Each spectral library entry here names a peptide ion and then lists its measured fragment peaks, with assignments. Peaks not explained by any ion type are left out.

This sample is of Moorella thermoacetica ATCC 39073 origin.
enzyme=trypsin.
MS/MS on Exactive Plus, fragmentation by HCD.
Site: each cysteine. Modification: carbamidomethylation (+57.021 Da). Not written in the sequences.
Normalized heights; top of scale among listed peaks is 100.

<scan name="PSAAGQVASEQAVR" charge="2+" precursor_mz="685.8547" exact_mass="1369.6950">
<ions>
<ion moz="101.071" rel="16" ann="immonium Q"/>
<ion moz="112.088" rel="7" ann="immonium R-NH3"/>
<ion moz="157.097" rel="30" ann="a2"/>
<ion moz="167.081" rel="30" ann="b2-H2O"/>
<ion moz="175.119" rel="54" ann="y1"/>
<ion moz="185.092" rel="40" ann="b2"/>
<ion moz="186.088" rel="10" ann="internal GQ"/>
<ion moz="230.113" rel="11" ann="internal SAA"/>
<ion moz="238.118" rel="43" ann="b3-H2O"/>
<ion moz="256.129" rel="57" ann="b3"/>
<ion moz="299.171" rel="20" ann="a4"/>
<ion moz="327.166" rel="29" ann="b4"/>
<ion moz="328.163" rel="6" ann="internal AAGQ"/>
<ion moz="356.192" rel="6" ann="internal AGQV"/>
<ion moz="366.177" rel="11" ann="b5-H2O"/>
<ion moz="473.283" rel="15" ann="y4"/>
<ion moz="494.235" rel="10" ann="b6-H2O"/>
<ion moz="512.245" rel="16" ann="b6"/>
<ion moz="602.325" rel="6" ann="y5"/>
<ion moz="611.309" rel="6" ann="b7"/>
<ion moz="677.334" rel="16" ann="p-NH3(2+)"/>
<ion moz="689.357" rel="38" ann="y6"/>
<ion moz="760.393" rel="100" ann="y7"/>
<ion moz="859.462" rel="70" ann="y8"/>
<ion moz="987.524" rel="25" ann="y9"/>
<ion moz="1044.541" rel="81" ann="y10"/>
<ion moz="1115.576" rel="46" ann="y11"/>
<ion moz="1186.613" rel="35" ann="y12"/>
<ion moz="1273.647" rel="28" ann="y13"/>
</ions>
</scan>
Conf.: 99%

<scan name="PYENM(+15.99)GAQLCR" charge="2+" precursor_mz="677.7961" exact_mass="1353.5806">
<ions>
<ion moz="102.055" rel="2" ann="immonium E"/>
<ion moz="112.087" rel="5" ann="immonium R-NH3"/>
<ion moz="136.076" rel="22" ann="immonium Y"/>
<ion moz="158.092" rel="6" ann="y1-NH3"/>
<ion moz="175.119" rel="39" ann="y1"/>
<ion moz="233.128" rel="100" ann="a2"/>
<ion moz="261.123" rel="44" ann="b2"/>
<ion moz="262.087" rel="4" ann="internal NM(+15.99)"/>
<ion moz="265.119" rel="5" ann="internal YE-CO"/>
<ion moz="293.113" rel="7" ann="internal YE"/>
<ion moz="318.123" rel="5" ann="y2-NH3"/>
<ion moz="335.149" rel="15" ann="y2"/>
<ion moz="362.172" rel="2" ann="a3"/>
<ion moz="390.166" rel="19" ann="b3"/>
<ion moz="407.157" rel="2" ann="internal YEN"/>
<ion moz="448.234" rel="16" ann="y3"/>
<ion moz="483.215" rel="2" ann="y8(2+)"/>
<ion moz="487.184" rel="4" ann="b4-NH3"/>
<ion moz="559.260" rel="4" ann="y4-NH3"/>
<ion moz="576.293" rel="13" ann="y4"/>
<ion moz="645.799" rel="13" ann="p-CH4SO(2+)"/>
<ion moz="647.331" rel="8" ann="y5"/>
<ion moz="668.794" rel="2" ann="p-H2O(2+)"/>
<ion moz="687.320" rel="2" ann="y6-NH3"/>
<ion moz="704.350" rel="47" ann="y6"/>
<ion moz="787.386" rel="14" ann="y7-CH4SO"/>
<ion moz="851.383" rel="11" ann="y7"/>
<ion moz="901.431" rel="28" ann="y8-CH4SO"/>
<ion moz="965.430" rel="17" ann="y8"/>
<ion moz="1030.473" rel="39" ann="y9-CH4SO"/>
<ion moz="1094.473" rel="23" ann="y9"/>
<ion moz="1193.531" rel="14" ann="y10-CH4SO"/>
<ion moz="1257.536" rel="9" ann="y10"/>
</ions>
</scan>
Conf.: 99%

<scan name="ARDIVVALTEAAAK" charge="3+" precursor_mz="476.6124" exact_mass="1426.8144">
<ions>
<ion moz="102.055" rel="24" ann="immonium E"/>
<ion moz="129.102" rel="100" ann="y1-H2O"/>
<ion moz="130.086" rel="29" ann="y1-NH3"/>
<ion moz="147.113" rel="38" ann="y1"/>
<ion moz="201.123" rel="22" ann="y2-NH3"/>
<ion moz="218.149" rel="17" ann="y2"/>
<ion moz="302.132" rel="11" ann="internal TEA"/>
<ion moz="343.169" rel="12" ann="b3"/>
<ion moz="360.225" rel="23" ann="y4"/>
<ion moz="456.256" rel="37" ann="b4"/>
<ion moz="489.265" rel="20" ann="y5"/>
<ion moz="527.331" rel="24" ann="a5"/>
<ion moz="555.324" rel="84" ann="b5"/>
<ion moz="590.314" rel="54" ann="y6"/>
<ion moz="626.394" rel="18" ann="a6"/>
<ion moz="654.393" rel="40" ann="b6"/>
<ion moz="697.435" rel="13" ann="a7"/>
<ion moz="703.397" rel="22" ann="y7"/>
<ion moz="725.429" rel="50" ann="b7"/>
<ion moz="774.435" rel="21" ann="y8"/>
</ions>
</scan>
Conf.: 99%